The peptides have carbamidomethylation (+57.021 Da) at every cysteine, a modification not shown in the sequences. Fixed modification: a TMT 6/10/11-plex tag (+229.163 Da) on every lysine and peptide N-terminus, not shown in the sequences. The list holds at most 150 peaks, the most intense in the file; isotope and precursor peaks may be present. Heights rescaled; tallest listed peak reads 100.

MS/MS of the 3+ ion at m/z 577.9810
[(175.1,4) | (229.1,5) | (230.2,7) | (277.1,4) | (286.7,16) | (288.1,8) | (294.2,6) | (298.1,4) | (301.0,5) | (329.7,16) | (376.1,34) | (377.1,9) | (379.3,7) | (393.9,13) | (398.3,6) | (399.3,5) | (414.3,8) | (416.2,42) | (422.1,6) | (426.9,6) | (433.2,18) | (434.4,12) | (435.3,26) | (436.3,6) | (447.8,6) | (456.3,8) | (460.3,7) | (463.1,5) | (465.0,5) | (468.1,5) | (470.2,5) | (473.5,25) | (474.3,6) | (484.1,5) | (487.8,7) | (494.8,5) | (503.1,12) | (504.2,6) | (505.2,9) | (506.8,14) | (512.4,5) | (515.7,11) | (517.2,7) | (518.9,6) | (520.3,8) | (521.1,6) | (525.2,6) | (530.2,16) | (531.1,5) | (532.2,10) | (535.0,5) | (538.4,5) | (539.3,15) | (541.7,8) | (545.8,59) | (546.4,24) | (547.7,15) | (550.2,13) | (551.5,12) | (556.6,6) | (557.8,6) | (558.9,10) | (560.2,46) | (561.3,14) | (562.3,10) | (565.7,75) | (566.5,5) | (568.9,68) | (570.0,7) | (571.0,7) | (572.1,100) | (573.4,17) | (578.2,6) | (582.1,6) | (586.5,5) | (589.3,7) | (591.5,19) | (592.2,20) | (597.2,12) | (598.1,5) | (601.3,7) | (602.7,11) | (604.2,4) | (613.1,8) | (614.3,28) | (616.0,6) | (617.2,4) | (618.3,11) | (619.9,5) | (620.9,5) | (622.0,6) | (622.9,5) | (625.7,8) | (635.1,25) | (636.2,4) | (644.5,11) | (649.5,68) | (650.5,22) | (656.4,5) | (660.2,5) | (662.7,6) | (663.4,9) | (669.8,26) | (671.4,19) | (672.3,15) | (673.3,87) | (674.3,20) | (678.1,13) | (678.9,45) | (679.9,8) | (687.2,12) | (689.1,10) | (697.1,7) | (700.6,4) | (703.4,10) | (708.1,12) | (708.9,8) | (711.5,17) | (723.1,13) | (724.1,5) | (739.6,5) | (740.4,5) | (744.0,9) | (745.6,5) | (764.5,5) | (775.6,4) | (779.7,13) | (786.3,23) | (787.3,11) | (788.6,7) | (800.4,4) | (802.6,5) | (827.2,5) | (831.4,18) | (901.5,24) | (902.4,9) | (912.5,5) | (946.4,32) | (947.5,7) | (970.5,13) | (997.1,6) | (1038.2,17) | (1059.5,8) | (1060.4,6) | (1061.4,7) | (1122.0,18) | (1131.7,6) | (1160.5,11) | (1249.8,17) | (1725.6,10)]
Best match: LCGLIDCVHFLR (confidence 99%)
Mass error: +2.8 ppm | Bond coverage: 10 of 11 | Observed mass: 1730.921 Da | Order taken from the database: L1-C2
Annotation: b(4) (673.3) | b(9)²⁺ (649.5) | b(3) (560.2) | y(6)²⁺ (416.2) | y(7) (946.4) | y(3) (435.3) | b(6) (901.5) | b(5) (786.3) | b(4) 13C (674.3) | y(5) (671.4) | y(6) (831.4) | y(4)²⁺ (286.7) | y(8)²⁺ (530.2) | b(3) 13C (561.3) | b(10)²⁺ (723.1) | b(11)²⁺ (779.7) | b(2) (503.1) | b(8) (1160.5) | b(5) 13C (787.3) | a(3) (532.2) | b(6) 13C (902.4) | y(2) (288.1) | y(8) (1059.5) | y(7) 13C (947.5) | y(8) 13C (1060.4) | y(3) 13C (436.3) | y(1) (175.1)

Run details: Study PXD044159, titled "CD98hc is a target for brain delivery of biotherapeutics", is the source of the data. This sample is of Homo sapiens origin. The study engineers an Fc-based transport vehicle binding CD98hc (SLC3A2) to carry antibodies across the blood-brain barrier, and characterises its kinetics and biodistribution in knock-in mice and cynomolgus monkeys. These runs are TMT-multiplexed proteomics of isolated brain vessels (capillaries), likely used to profile membrane transporter targets such as CD98hc at the blood-brain barrier. The runs are two TMT sets, each split into 8 high-pH fractions. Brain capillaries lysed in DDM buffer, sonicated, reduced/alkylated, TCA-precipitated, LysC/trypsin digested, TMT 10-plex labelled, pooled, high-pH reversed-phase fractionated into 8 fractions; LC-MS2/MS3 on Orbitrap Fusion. Protein digestion was performed with trypsin. Fragmentation was carried out by CID, with Orbitrap Fusion as the instrument. The fragment scans are low resolution (about ±0.5 m/z).